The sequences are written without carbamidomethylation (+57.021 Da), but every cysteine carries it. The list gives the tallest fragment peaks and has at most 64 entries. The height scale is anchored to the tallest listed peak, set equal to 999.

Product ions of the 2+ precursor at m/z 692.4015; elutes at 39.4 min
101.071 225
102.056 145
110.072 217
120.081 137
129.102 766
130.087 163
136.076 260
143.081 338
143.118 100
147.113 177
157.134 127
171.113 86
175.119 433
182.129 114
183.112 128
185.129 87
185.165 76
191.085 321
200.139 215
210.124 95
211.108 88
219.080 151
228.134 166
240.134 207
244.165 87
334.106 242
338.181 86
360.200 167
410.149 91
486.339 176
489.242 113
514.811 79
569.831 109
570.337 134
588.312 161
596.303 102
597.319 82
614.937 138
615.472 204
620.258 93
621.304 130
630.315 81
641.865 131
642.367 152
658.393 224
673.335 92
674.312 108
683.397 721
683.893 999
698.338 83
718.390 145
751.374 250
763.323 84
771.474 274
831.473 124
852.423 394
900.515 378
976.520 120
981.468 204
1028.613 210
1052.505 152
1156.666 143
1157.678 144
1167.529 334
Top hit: QVQKELGDVLVR
Confidence: 0.99
Monoisotopic mass: 1382.7882 Da
Matched intensity: 41%
Protein match: Roundabout homolog 2 (ROBO2, Q9HCK4)
Precursor neutral mass: 1382.788 Da
Peak labels:
101.071 225 a1
102.056 145 Imm-E
110.072 217 n/a
120.081 137 n/a
129.102 766 n/a
130.087 163 n/a
136.076 260 n/a
143.081 338 n/a
143.118 100 n/a
147.113 177 n/a
157.134 127 n/a
171.113 86 n/a
175.119 433 y1
182.129 114 n/a
183.112 128 n/a
185.129 87 n/a
185.165 76 n/a
191.085 321 n/a
200.139 215 a2
210.124 95 b2-H2O
211.108 88 b2-NH3
219.080 151 n/a
228.134 166 b2
240.134 207 n/a
244.165 87 n/a
334.106 242 n/a
338.181 86 b3-H2O
360.200 167 n/a
410.149 91 n/a
486.339 176 y4
489.242 113 n/a
514.811 79 y9^2
569.831 109 y10-H2O^2
570.337 134 y10-H2O^2 isotope
588.312 161 n/a
596.303 102 b5-NH3
597.319 82 n/a
614.937 138 n/a
615.472 204 n/a
620.258 93 n/a
621.304 130 n/a
630.315 81 n/a
641.865 131 n/a
642.367 152 n/a
658.393 224 y6
673.335 92 n/a
674.312 108 n/a
683.397 721 p-H2O^2
683.893 999 p-NH3^2
698.338 83 n/a
718.390 145 n/a
751.374 250 n/a
763.323 84 n/a
771.474 274 y7
831.473 124 n/a
852.423 394 n/a
900.515 378 y8
976.520 120 n/a
981.468 204 n/a
1028.613 210 y9
1052.505 152 n/a
1156.666 143 y10
1157.678 144 y10 isotope
1167.529 334 n/a

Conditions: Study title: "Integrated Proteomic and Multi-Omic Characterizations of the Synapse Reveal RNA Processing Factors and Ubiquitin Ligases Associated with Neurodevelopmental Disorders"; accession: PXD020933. The study covers Homo sapiens and Mus musculus. Conditions of this sample: strain: hiPSC-derived induced neurons; material: induced neurons; time: 3 weeks; extract: postsynaptic density fraction. Proteolysis: trypsin. Run on Q Exactive, fragmented with HCD.